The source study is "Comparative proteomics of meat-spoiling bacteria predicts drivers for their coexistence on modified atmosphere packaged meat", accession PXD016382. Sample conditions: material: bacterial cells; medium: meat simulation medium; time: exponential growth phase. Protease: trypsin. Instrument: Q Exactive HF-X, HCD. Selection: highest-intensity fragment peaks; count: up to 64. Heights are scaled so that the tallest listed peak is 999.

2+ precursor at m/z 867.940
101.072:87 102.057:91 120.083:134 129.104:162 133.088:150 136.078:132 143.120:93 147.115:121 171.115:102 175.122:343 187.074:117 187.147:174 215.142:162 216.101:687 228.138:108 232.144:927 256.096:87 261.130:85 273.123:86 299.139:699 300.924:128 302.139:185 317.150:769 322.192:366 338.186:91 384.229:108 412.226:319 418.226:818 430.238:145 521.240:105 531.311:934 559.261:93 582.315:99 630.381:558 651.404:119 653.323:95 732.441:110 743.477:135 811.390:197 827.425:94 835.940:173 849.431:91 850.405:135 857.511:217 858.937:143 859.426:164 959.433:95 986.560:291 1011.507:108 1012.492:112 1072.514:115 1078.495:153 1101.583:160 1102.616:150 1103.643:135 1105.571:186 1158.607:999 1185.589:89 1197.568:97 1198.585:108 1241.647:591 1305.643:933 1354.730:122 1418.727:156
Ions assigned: 175.122 (y1+); 232.144 (y2+); 418.226 (y3+); 531.311 (y4+); 630.381 (y5+); 857.511 (y7+); 986.560 (y8+); 1101.583 (y9+); 1158.607 (y10+); 1305.643 (y11+); 653.323 (y11++); 1418.727 (y12+); 216.101 (b2+); 317.150 (b3+); 430.238 (b4+); 1241.647 (y11-CH4SO+); 1354.730 (y12-CH4SO+); 299.139 (b3-H2O+); 412.226 (b4-H2O+); 559.261 (b5-H2O+); 835.940 (p-CH4SO++); 858.937 (p-H2O++); 859.426 (p-NH3++); 187.147 (internal TI-CO); 215.142 (internal TI); 228.138 (internal NI); 261.130 (internal IM(+15.99)); 102.057 (imm. E)
Assignment: TNTIM(+15.99)GDENIVLWGR
Match confidence: almost certain
Close rivals: none
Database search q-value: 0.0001 | From protein: 23S rRNA (Uracil(1939)-C(5))-methyltransferase RlmD (CKN69_01760, A0A7Z8D1E0) | Location: 255-269 | Organism: Carnobacterium divergens | Observed mass: 1733.865 Da